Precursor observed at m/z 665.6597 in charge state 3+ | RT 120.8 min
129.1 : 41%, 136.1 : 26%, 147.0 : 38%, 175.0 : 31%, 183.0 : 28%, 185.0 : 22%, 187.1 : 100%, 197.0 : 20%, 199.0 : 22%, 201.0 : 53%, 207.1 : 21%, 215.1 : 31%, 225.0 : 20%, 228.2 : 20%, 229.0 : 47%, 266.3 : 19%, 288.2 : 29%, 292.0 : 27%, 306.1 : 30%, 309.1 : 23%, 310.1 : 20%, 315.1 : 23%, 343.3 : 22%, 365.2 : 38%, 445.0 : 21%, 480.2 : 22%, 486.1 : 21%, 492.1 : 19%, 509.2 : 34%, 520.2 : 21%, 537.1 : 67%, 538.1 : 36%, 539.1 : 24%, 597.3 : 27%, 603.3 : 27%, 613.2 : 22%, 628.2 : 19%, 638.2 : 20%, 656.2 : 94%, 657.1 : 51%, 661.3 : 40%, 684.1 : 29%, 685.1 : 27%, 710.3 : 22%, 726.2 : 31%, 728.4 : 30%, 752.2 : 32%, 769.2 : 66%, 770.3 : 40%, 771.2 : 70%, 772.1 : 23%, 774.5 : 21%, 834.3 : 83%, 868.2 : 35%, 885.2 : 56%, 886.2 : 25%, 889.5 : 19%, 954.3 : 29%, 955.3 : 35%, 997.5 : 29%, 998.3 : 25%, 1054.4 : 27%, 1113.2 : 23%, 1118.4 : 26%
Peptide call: K[Carbamyl]HEAFLLDLNSFGDSMK, probability 0.80; alternatively [Carbamyl]-KHEAFLLDLNSFGDSMK, probability 0.10
Protein match: Spectrin alpha chain, erythrocytic 1 (SPTA1, P02549)
Location: 940-956
Labelled peaks, assuming the first: 129.1 = y(1)-18, 147.0 = y(1), 183.0 = y(3)^2, 292.0 = b(2)-17, 309.1 = b(2), 365.2 = y(3), 480.2 = y(4), 492.1 = b(4)-17, 509.2 = b(4), 537.1 = y(5), 613.2 = b(10)^2, 628.2 = a(5), 638.2 = b(5)-18, 656.2 = b(5) or b(11)^2, 684.1 = y(6), 769.2 = b(6), 770.3 = b(6) 13C, 771.2 = y(7), 772.1 = y(7) 13C, 885.2 = y(8), 886.2 = y(8) 13C, 997.5 = b(8)

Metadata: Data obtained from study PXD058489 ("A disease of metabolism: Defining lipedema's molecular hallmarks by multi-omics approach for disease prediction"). Derived from Homo sapiens. Enzyme used for proteolysis: trypsin. Measurements were performed with Orbitrap Fusion Lumos as the instrument. Low-resolution MS/MS; allow 0.5 m/z on fragment masses.